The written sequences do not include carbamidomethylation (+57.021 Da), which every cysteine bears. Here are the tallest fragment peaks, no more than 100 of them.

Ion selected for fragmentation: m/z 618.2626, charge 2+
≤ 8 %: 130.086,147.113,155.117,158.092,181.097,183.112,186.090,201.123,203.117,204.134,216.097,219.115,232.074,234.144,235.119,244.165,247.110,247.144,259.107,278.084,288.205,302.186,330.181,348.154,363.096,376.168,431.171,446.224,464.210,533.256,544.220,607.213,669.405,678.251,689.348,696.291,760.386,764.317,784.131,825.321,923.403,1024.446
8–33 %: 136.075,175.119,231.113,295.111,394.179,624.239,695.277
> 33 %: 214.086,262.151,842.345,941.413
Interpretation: FM[Oxidation]VFACSDSR 99%
Modifications: oxidation on M2 | Calculated monoisotopic mass: 1234.5111 Da | Intensity explained: 61% | Bonds covered: 7 of 9
Assigned peaks:
| m/z | ion |
|---|---|
| 941.413 | y8+ |
| 842.345 | y7+ |
| 262.151 | y2+ |
| 295.111 | b2+ |
| 695.277 | y6+ |
| 624.239 | y5+ |
| 394.179 | b3+ |
| 175.119 | y1+ |
| 231.113 | b2-CH4SO+ |
| 219.115 | M[Oxidation]V-CO internal |
| 330.181 | b3-CH4SO+ |
| 158.092 | y1-NH3+ |
| 678.251 | y6-NH3+ |
| 376.168 | b3-H2O+ |
| 247.144 | VF internal |
| 923.403 | y8-H2O+ |
| 464.210 | y4+ |
| 825.321 | y7-NH3+ |
| 363.096 | CSD internal |
| 247.110 | M[Oxidation]V internal |
| 607.213 | y5-NH3+ |
| 1024.446 | y9-CH4SO+ |
| 232.074 | AC internal |

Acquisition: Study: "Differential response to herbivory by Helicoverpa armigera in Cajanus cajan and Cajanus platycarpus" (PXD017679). The sample comes from Cajanus cajan. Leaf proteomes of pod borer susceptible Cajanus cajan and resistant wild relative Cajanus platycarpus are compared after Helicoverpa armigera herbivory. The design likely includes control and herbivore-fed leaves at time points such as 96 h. Conditions of this sample: material: leaf. The sample was digested using trypsin. The experiment used Q Exactive HF as its mass spectrometer.